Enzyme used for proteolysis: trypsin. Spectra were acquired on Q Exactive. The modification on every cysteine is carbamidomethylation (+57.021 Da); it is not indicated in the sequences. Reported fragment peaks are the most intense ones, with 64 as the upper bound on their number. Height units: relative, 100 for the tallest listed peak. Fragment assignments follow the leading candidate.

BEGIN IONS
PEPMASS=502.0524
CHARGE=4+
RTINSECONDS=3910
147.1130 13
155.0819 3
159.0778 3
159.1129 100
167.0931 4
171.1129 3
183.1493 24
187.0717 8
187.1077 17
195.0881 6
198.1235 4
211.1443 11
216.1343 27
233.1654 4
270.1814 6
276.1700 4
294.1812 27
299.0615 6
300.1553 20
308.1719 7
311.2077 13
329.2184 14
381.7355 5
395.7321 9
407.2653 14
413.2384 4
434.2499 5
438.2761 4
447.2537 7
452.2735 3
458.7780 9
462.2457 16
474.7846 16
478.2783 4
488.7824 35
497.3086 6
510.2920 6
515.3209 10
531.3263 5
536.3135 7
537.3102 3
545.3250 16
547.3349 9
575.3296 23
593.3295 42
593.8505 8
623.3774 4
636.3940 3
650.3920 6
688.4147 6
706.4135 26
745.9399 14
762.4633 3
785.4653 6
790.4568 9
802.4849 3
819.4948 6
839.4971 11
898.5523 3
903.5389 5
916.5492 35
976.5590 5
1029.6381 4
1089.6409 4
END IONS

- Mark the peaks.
  147.1130 is y1+, 155.0819 is internal PG, 159.0778 is internal GE-CO, 159.1129 is a2+, 167.0931 is internal GH-CO, 171.1129 is internal GL, 183.1493 is internal LP-CO, 187.0717 is internal GE, 187.1077 is b2+, 195.0881 is internal GH, 198.1235 is internal SK-H2O, 211.1443 is internal LP, 216.1343 is internal SK, 276.1700 is y2-H2O+, 294.1812 is y2+, 300.1553 is internal IGE, 308.1719 is internal LGH, 311.2077 is internal SKL-H2O, 329.2184 is internal SKL, 407.2653 is y3+, 413.2384 is internal IIGE, 458.7780 is y8++, 462.2457 is internal PGLGH, 488.7824 is b10++, 497.3086 is b5-H2O+, 510.2920 is internal PIIGE, 515.3209 is b5+, 536.3135 is y4+, 545.3250 is b11++, 575.3296 is internal PGLGHI, 593.3295 is y5+, 593.8505 is b12++, 623.3774 is internal PIIGEL, 650.3920 is b13++, 706.4135 is y6+, 745.9399 is y14++, 802.4849 is y15++, 819.4948 is y7+, 839.4971 is b9+, 916.5492 is y8+, 976.5590 is b10+, 1029.6381 is y9+, 1089.6409 is b11+

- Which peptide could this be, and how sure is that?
  SVSKLPGLGHIPIIGELFK - very strong

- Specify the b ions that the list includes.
  b2, b5, b9, b10, b11, b12 and b13.

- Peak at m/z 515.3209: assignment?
  m/z 515.3209 is identified as b5+, representing the first 5 residues (SVSKL), charge 1+.

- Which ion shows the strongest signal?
  You are looking at a2+ at m/z 159.1129, which corresponds to the first 2 residues (SV), charge 1+, minus CO.

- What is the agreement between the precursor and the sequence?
  The error is +1.6 ppm, given a calculated m/z of 502.0516.